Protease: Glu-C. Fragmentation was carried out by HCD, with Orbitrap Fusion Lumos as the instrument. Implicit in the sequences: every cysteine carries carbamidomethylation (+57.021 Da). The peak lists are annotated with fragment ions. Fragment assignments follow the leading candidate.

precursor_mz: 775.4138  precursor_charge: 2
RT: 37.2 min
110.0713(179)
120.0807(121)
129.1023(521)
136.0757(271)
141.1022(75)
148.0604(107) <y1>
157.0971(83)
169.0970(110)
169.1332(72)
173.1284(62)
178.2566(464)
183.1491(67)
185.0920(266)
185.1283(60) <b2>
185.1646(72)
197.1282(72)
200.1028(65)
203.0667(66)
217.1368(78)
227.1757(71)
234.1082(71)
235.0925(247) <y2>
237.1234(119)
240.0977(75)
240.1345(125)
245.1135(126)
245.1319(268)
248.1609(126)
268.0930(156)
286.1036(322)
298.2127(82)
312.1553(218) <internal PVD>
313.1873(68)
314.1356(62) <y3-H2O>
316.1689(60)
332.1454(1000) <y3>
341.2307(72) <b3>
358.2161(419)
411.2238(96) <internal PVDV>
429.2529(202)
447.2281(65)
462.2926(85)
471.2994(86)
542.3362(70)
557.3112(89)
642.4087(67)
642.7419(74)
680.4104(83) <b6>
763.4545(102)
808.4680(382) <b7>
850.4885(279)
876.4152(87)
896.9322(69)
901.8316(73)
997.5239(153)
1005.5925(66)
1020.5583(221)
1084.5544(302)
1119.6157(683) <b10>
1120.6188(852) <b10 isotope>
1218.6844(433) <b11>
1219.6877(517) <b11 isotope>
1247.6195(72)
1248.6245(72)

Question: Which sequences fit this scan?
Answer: ALRLPEQPVDVPSE
Probability: 99%

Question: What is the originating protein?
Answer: Protein SON (SON, P18583), residues 336 to 349.

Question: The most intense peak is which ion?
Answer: You are looking at y3 at m/z 332.1454, which corresponds to the last 3 residues (PSE), charge 1+.

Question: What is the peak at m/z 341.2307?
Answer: mz=341.2307; ion=b3; description=the first 3 residues (ALR), charge 1+